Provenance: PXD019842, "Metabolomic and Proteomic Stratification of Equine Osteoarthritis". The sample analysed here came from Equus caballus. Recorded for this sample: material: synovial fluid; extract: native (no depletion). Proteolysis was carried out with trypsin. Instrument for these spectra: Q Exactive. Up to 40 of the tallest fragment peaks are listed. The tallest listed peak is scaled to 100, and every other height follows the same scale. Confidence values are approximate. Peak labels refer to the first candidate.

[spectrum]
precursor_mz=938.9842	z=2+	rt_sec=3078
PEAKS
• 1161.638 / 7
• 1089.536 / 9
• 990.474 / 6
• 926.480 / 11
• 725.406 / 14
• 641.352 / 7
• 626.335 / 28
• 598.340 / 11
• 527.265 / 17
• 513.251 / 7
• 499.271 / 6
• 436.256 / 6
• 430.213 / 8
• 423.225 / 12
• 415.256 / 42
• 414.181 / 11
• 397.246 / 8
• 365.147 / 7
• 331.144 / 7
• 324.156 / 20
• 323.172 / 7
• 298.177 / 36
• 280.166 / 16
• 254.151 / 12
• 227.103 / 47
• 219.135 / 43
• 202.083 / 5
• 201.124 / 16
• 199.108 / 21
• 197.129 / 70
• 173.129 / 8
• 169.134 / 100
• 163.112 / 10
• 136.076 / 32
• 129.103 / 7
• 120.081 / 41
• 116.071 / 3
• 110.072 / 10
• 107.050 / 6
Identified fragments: 120.081 -> F immonium, 136.076 -> Y immonium, 169.134 -> a2, 197.129 -> b2, 199.108 -> internal PE-CO, 201.124 -> y2-H2O, 202.083 -> internal SN, 219.135 -> y2, 227.103 -> internal PE, 254.151 -> internal PVG, 280.166 -> internal PVT-H2O, 298.177 -> internal PVT, 324.156 -> internal PEP, 331.144 -> internal GC[Carbamidomethyl]L, 365.147 -> internal SNY, 397.246 -> y4-H2O, 414.181 -> internal PVGC[Carbamidomethyl], 415.256 -> y4, 423.225 -> internal PEPV, 430.213 -> internal VGC[Carbamidomethyl]L, 513.251 -> b5, 527.265 -> internal PVGC[Carbamidomethyl]L, 598.340 -> a6, 626.335 -> b6, 641.352 -> y6, 725.406 -> b7, 926.480 -> b9, 1089.536 -> b10
Peptide matches:
1. VPVGC[Carbamidomethyl]LVSNYFPEPVTV - very high, 99%
PTMs: carbamidomethylation on C5
Monoisotopic mass: 1875.9441 Da
Precursor error: +5.2 ppm
Matched intensity: 90%
Cleavages seen: 9 of 16
Protein: Immunoglobulin heavy constant mu (IGHM, H9GZQ9)
Position in protein: 152-168
Species: Equus caballus
Neutral mass: 1875.954 Da
Peptide ends: one end was not made by the enzyme
Residues whose order the peaks leave open: V1-P2, V3-C5, S8-N9, P12-E13, P14-V15, T16-V17